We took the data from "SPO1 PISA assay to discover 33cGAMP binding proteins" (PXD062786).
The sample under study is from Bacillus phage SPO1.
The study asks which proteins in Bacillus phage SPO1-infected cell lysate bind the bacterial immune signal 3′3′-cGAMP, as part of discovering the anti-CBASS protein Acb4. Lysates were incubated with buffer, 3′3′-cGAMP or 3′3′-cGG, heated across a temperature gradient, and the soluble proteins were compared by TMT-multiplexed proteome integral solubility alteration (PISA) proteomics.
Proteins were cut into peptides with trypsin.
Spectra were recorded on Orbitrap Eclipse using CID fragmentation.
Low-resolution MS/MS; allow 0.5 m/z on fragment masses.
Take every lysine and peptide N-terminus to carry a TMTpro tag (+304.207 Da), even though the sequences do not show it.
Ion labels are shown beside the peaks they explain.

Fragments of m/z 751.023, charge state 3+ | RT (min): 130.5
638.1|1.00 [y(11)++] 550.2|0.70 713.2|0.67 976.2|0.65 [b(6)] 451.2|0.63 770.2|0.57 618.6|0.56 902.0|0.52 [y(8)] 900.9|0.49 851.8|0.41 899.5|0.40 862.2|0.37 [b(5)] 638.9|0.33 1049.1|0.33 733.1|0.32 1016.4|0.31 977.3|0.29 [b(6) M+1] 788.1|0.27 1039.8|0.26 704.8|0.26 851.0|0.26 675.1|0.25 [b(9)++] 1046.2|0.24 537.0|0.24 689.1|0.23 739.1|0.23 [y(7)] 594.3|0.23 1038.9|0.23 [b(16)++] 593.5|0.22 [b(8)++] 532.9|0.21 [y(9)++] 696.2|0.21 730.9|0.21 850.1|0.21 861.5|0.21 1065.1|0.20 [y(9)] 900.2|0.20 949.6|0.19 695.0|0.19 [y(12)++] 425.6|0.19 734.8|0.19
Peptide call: SLDELNPIYM[+31.9898]M[+15.9949]SDSGAR
Confidence: about even, 40%
Alternative assignments: none found
Observed mass: 2250.047 Da